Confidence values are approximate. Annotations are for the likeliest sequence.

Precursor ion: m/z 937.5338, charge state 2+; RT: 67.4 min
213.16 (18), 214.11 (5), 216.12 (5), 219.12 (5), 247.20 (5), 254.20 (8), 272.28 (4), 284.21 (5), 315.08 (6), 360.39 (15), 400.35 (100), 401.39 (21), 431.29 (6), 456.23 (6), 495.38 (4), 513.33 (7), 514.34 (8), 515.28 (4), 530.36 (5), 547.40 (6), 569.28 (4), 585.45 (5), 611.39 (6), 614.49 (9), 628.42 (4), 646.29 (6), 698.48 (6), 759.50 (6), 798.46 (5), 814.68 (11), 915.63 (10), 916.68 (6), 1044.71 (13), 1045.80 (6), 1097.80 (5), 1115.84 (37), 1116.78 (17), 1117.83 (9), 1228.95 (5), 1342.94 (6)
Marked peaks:
- b2, 213.16
- b3, 360.39
- y4, 400.35
- y4 M+1, 401.39
- b4, 431.29
- y5-H2O, 495.38
- y5, 513.33
- b5-H2O, 514.34
- y6, 614.49
- b6-H2O, 628.42
- b6, 646.29
- b7, 759.50
- y8, 814.68
- y9, 915.63
- y9 M+1, 916.68
- y10, 1044.71
- y10 M+1, 1045.80
- y11-H2O, 1097.80
- y11, 1115.84
- y11 M+1, 1116.78
- y12, 1228.95
- y13, 1342.94
Ranked matches: {"VIFATNIAETSLTIPGVK": 0.99}
Monoisotopic mass: 1873.0561 Da
Precursor error: -1.6 ppm
Backbone bonds with an ion: 12 of 17
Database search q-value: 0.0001
Residues the ladder does not order: V1-I2, S11-L12, P15-K18

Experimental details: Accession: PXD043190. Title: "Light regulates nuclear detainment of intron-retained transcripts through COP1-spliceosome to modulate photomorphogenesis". The origin of the sample is Arabidopsis thaliana. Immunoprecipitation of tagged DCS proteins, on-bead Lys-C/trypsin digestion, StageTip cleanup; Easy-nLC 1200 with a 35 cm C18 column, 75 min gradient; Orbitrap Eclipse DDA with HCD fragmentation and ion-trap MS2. The sample: genotype: DCS4 overexpression (Flag tag); treatment: immunoprecipitation bait DCS4 (Flag tag). Protein digestion was performed with trypsin. Precursor fragmentation: HCD. The fragment scans are low resolution (about ±0.5 m/z).